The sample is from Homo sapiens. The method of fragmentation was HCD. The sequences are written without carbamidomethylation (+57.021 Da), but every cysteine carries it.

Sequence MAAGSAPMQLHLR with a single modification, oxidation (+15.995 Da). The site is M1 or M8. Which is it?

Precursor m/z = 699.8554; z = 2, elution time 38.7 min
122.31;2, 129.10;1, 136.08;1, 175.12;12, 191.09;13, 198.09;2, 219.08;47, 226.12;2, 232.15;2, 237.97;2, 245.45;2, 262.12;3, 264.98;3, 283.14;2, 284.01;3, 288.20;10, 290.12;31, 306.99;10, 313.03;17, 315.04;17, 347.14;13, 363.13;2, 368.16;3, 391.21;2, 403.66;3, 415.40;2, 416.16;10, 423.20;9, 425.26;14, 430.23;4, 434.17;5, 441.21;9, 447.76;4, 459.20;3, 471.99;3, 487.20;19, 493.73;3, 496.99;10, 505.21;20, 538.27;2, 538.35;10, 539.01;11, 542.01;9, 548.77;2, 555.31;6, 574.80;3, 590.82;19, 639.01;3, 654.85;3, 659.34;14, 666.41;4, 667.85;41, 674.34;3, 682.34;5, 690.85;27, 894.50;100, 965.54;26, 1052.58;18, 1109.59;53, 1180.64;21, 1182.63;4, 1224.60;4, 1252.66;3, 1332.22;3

The modification resides on M1; written in full, M(+15.99)AAGSAPMQLHLR. When tested against b2 at 219.08, y7 at 894.50 and y10 at 1109.59, the placement at M1 holds and the placement at M8 does not.

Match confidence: 99%
Marked peaks: y1 at 175.12, a2 at 191.09, b2 at 219.08, b3-CH4SO at 226.12, a3 at 262.12, b4-CH4SO at 283.14, y2 at 288.20, b3 at 290.12, b4 at 347.14, b5-H2O at 416.16, y3 at 425.26, b5 at 434.17, b6-CH4SO at 441.21, y7++ at 447.76, b6-H2O at 487.20, b6 at 505.21, y4 at 538.35, y10++ at 555.31, y11++ at 590.82, y5 at 666.41, precursor-CH4SO++ at 667.85, precursor-H2O++ at 690.85, y7 at 894.50, y8 at 965.54, y9 at 1052.58, y10 at 1109.59, y11 at 1180.64, b12 at 1224.60